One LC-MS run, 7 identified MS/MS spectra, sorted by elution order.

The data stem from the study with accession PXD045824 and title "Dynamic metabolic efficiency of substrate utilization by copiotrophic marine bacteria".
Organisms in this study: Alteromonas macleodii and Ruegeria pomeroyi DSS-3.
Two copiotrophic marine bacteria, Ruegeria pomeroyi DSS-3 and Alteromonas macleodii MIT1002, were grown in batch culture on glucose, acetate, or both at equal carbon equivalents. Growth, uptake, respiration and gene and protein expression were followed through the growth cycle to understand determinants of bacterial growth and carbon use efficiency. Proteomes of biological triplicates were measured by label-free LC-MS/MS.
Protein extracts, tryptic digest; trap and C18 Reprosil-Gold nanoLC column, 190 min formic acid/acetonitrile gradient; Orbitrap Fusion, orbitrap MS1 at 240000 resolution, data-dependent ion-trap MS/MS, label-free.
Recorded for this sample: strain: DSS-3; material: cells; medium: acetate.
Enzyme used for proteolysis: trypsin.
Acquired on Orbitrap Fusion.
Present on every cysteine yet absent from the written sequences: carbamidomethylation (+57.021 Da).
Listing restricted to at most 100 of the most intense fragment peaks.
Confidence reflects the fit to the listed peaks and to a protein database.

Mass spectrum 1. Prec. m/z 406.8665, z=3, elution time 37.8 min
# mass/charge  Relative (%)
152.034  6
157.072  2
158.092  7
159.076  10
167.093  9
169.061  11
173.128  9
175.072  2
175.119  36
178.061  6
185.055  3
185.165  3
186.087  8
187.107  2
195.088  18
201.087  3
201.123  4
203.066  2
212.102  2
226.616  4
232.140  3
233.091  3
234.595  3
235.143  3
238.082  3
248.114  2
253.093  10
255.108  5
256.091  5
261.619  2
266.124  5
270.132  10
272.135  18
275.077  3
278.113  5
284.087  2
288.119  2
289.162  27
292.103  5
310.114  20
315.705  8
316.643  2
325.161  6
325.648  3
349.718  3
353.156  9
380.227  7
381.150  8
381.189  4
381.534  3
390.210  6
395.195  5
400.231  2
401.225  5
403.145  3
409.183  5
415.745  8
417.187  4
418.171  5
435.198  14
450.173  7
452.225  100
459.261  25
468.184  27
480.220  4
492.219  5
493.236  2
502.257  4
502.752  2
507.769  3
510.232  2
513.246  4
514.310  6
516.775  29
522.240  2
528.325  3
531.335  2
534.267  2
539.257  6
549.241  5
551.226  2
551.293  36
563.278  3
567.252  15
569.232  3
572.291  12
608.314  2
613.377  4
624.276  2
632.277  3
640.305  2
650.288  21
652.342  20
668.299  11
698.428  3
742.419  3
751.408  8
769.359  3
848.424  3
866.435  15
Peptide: SAGHDVTVYNR
P(correct): 99%
Modifications: none
Elemental formula: C51H79N17O18
Assignments:
y3 452.225
y4 551.293
y1 175.119
y2 289.162
b5 468.184
b7-H2O 650.288
y5 652.342
int. GHD 310.114
y2-NH3 272.135
int. GH 195.088
b6 567.252
y7 866.435
y3-NH3 435.198
b7 668.299
int. HD 253.093
b2 159.076
int. GH-CO 167.093
int. VT-CO 173.128
b4 353.156
int. AGHD 381.150
y6 751.408
y1-NH3 158.092
b5-H2O 450.173
a4 325.161
a6 539.257
b6-H2O 549.241
int. YN 278.113
int. AGH 266.124
int. GHDV 409.183
int. VT 201.123
y3++ 226.616
b5++ 234.595
y7-H2O 848.424
b7-H2O++ 325.648
y4-NH3 534.267
a7 640.305

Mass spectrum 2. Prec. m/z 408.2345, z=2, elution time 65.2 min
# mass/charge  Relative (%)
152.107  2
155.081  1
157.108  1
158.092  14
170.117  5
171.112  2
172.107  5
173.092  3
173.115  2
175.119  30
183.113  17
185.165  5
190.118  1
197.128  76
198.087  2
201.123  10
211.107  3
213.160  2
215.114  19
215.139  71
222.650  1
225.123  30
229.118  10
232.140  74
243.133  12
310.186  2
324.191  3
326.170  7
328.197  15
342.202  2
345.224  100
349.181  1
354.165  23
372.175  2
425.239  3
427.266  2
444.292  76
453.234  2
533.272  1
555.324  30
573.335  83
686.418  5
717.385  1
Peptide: ELEVLGR
P(correct): 99%
Modifications: none
Elemental formula: C35H62N10O12
Assignments:
y3 345.224
y5 573.335
y4 444.292
y2 232.140
a2 215.139
b2-H2O 225.123
y1 175.119
y5-H2O 555.324
b3-H2O 354.165
y2-NH3 215.114
y3-NH3 328.197
y1-NH3 158.092
b2 243.133
int. EV-CO 201.123
int. EV 229.118
int. VL-CO 185.165
y6 686.418
int. EV-H2O 211.107
int. LEV-H2O 324.191
int. LG 171.112
int. VL 213.160
y4-NH3 427.266
b3 372.175
b4-H2O 453.234
int. LEV 342.202
y1-H2O 157.108
y4++ 222.650

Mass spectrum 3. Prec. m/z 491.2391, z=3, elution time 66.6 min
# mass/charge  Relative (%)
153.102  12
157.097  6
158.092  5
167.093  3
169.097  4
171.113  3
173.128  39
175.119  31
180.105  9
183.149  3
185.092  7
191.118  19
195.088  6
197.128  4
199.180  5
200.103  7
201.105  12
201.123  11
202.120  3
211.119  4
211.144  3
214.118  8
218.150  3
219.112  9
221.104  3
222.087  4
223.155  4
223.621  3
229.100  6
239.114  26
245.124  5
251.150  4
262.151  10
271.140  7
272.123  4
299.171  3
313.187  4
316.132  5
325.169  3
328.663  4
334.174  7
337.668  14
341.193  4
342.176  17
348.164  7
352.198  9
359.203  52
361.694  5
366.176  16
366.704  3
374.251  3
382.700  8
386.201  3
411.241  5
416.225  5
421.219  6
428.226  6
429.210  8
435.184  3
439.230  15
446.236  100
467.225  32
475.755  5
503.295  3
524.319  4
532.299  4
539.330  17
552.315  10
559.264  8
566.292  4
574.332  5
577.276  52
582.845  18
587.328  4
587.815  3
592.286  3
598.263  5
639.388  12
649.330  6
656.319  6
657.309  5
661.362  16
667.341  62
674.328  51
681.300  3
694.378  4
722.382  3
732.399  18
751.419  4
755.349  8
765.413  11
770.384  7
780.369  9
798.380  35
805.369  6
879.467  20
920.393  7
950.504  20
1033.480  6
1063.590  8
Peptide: TVTHIDMPMSPSR
P(correct): 99%
Modifications: none
Elemental formula: C61H102N18O20S2
Assignments:
y4 446.236
b6 667.341
y5 577.276
y3 359.203
y6 674.328
a2 173.128
b7 798.380
int. THID 467.225
y1 175.119
int. TH 239.114
y3-NH3 342.176
int. HID 366.176
b4 439.230
y6++ 337.668
int. MP-CO 201.105
b2 201.123
b5 552.315
y2 262.151
y3++ 180.105
int. THI 352.198
b7-H2O 780.369
y4-NH3 429.210
y5-H2O 559.264
int. SP 185.092
a7 770.384
b6++ 334.174
y8 920.393
y7 805.369
int. MP 229.100
b6-H2O 649.330
y6-H2O 656.319
y9 1033.480
b4-H2O 421.219
int. SP-CO 157.097
y4-H2O 428.226
int. PMS 316.132
y2-NH3 245.124
y1-NH3 158.092
int. SPS 272.123
int. TH-CO 211.119
y6-H2O++ 328.663
int. HI-CO 223.155
y3-H2O 341.193
int. HI 251.150
a5 524.319
y4++ 223.621
b6-H2O++ 325.169
int. TH-H2O 221.104

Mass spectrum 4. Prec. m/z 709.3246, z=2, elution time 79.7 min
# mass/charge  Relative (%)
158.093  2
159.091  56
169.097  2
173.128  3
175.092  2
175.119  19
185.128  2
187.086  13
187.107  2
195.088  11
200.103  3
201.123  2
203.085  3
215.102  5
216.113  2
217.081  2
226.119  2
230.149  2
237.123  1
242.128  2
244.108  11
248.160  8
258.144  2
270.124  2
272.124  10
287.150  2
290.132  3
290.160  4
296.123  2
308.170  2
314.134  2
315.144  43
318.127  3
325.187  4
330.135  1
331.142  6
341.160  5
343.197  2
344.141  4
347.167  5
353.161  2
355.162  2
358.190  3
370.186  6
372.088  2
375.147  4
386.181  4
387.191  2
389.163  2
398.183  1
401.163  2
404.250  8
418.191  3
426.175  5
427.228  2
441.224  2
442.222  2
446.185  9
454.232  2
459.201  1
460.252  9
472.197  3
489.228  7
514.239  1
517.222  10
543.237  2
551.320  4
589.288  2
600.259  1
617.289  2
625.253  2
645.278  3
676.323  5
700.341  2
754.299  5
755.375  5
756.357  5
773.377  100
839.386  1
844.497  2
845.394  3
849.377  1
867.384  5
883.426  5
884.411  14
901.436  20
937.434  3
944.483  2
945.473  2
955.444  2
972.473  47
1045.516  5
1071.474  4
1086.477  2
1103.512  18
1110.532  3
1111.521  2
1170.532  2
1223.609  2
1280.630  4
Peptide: AGWMAQPSELGDR
P(correct): 90%
Modifications: none
Elemental formula: C60H92N18O20S
Assignments:
y7 773.377
imm(W) 159.091
y9 972.473
b3 315.144
y8 901.436
y1 175.119
y10 1103.512
y8-NH3 884.411
int. GW 244.108
b5 517.222
y4 460.252
b4 446.185
a5 489.228
int. MAQ 331.142
y7-NH3 756.357
y3 347.167
y8-H2O 883.426
y6 676.323
int. GWM 375.147
int. WM-CO 290.132
int. WM 318.127
int. AQ 200.103
int. MA 203.085
b6 645.278
a4 418.191
y9-NH3 955.444
y7++ 387.191
int. PSE 314.134
int. QP 226.119
int. WMA 389.163
y10-NH3 1086.477
a6 617.289
int. GW-CO 216.113
int. SE 217.081
int. PSE-H2O 296.123
y5 589.288
y1-NH3 158.093
a3 287.150
Likely co-fragmented peptide: HGLSDDEIFGVTK (2+, m/z 709.35): b2 195.088, y2 248.160, b3 308.170, y4 404.250, y5 551.320, b6 625.253, b7 754.299, b8 867.384, b10 1071.474, y10 1110.532, y11 1223.609, y12 1280.630

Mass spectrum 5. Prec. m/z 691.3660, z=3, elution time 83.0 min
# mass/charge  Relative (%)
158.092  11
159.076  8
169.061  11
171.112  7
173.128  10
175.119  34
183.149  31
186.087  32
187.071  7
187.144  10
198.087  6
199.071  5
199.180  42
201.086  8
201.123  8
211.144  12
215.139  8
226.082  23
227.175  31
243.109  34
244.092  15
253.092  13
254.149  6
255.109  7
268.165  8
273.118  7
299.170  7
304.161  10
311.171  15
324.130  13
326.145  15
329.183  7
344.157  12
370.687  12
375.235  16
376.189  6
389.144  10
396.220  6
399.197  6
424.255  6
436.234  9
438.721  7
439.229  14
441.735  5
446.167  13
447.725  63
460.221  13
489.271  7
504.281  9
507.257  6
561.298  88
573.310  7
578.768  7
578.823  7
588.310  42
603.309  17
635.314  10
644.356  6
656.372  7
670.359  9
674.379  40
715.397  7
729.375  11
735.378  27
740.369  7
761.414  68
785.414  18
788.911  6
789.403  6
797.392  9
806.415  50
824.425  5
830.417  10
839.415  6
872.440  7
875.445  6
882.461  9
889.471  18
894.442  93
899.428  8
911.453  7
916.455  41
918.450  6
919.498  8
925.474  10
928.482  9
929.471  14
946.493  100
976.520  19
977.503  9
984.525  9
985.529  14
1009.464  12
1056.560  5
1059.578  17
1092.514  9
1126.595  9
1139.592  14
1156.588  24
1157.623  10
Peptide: NQTLKAEMPIGQSIGETVR
P(correct): 99%
Modifications: none
Elemental formula: C87H150N26O30S
Assignments:
y9 946.493
y5 561.298
y7 761.414
b8 916.455
y6 674.379
y1 175.119
b2 243.109
int. GQ 186.087
int. PI-CO 183.149
y14-H2O++ 735.378
b2-NH3 226.082
y8 889.471
b7 785.414
y10 1059.578
y3 375.235
b3-H2O 326.145
y9-NH3 929.471
b4-H2O 439.229
int. KAEM 460.221
int. PI 211.144
b3 344.157
y1-NH3 158.092
int. GE-H2O 169.061
int. SI-CO 173.128
int. TL-CO 187.144
y8-H2O++ 436.234
b10 1126.595
y9-H2O 928.482
y4 504.281
int. PIG 268.165
int. SI 201.123
b8-NH3 899.428
int. AE 201.086
int. GE-CO 159.076
int. TL 215.139
int. GQS-H2O 255.109
int. GE 187.071
y8-NH3 872.440
y6-NH3++ 329.183
b6 656.372
int. IGQ 299.170
y11++ 578.823
int. IG 171.112
int. GQS 273.118
b9++ 507.257
Likely co-fragmented peptide: ILFDPGHGLEER (2+, m/z 691.86): b2 227.175, y2 304.161, b4 489.271, y5 603.309, y6 740.369, y7 797.392, y8 894.442, y9 1009.464

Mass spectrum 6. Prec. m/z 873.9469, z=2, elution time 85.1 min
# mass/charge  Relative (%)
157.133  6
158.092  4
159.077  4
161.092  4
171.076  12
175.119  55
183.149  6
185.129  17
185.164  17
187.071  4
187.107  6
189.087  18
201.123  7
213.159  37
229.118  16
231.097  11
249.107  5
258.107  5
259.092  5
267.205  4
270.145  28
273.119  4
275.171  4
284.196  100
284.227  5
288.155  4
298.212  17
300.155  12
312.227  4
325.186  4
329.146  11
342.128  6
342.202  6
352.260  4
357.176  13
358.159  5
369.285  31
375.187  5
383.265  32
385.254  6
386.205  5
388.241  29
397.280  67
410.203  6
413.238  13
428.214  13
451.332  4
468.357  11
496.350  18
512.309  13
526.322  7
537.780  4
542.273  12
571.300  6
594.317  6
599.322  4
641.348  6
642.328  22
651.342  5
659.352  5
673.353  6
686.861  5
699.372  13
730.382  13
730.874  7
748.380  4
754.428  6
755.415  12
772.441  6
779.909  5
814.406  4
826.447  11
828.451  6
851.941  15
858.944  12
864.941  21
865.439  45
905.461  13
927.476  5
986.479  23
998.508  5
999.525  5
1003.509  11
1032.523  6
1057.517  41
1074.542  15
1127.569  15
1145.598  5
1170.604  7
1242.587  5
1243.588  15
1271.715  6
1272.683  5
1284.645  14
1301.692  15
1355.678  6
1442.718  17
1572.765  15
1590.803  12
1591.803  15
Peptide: STVSANLACALAAEGRR
P(correct): 99%
Modifications: only the fixed ones
Elemental formula: C70H123N25O25S
Assignments:
y1 175.119
precursor-NH3++ 865.439
y10-NH3 1057.517
y3 388.241
b3-H2O 270.145
y9-NH3 986.479
y6-NH3 642.328
precursor-H2O++ 864.941
b2 189.087
y14-NH3 1442.718
b16 1572.765
y12 1301.692
y10 1074.542
y12-NH3 1284.645
y8-H2O++ 413.238
b4-H2O 357.176
b5-H2O 428.214
y14++ 730.382
b2-H2O 171.076
y7-NH3 755.415
y9 1003.509
int. AAEG 329.146
y8-NH3 826.447
y11-NH3 1170.604
int. TV 201.123
y6-H2O 641.348
y13-NH3 1355.678
y5-NH3 571.300
int. VS 187.107
y11++ 594.317
b7 673.353
y7-H2O 754.428
y7 772.441
int. AEG 258.107
y12++ 651.342
y6 659.352
b4 375.187
int. SANL 386.205
y13++ 686.861
y15++ 779.909
int. SA 159.077
y10++ 537.780
int. EG 187.071
b3 288.155
int. SAN 273.119
a2 161.092
y1-NH3 158.092
Likely co-fragmented peptide: IADAMDEAIDQGEPIR (2+, m/z 872.42): b2 185.129, b3 300.155, y3 385.254, y6 699.372, y7 814.406, y10 1127.569, y11 1242.587

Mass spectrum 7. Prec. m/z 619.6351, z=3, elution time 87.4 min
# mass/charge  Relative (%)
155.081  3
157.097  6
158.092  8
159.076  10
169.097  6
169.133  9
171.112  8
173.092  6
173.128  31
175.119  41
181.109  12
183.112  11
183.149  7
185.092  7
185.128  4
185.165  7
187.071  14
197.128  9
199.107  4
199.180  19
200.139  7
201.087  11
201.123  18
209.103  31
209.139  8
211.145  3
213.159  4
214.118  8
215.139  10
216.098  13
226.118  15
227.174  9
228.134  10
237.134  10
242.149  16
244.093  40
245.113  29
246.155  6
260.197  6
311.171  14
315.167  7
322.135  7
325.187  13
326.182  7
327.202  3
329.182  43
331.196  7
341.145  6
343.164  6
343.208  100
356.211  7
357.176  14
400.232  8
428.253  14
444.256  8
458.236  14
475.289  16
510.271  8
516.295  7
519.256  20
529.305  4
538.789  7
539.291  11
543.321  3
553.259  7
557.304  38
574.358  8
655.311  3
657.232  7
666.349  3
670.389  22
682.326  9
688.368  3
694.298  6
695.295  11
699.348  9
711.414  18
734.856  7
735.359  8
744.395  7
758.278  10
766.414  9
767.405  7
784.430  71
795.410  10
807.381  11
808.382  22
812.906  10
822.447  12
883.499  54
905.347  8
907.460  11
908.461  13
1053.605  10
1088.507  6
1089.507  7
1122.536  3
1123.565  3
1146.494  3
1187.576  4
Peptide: HAMSDDTFLQHVSQLK
P(correct): 90%
Modifications: none
Elemental formula: C80H125N23O26S
Assignments:
b2 209.103
y6 711.414
y4 475.289
a2 181.109
y7-NH3 822.447
b7 758.278
b8 905.347
y5 574.358
y6++ 356.211
b6 657.232
b3-H2O 322.135
y2 260.197
b10 1146.494
Likely co-fragmented peptide: GEGLVNIVDPAR (2+, m/z 620.34): y1 175.119, b2 187.071, b3 244.093, y2 246.155, y3 343.208, b4 357.176, y4 458.236, y5 557.304, y6 670.389, y7 784.430, y8 883.499, y10 1053.605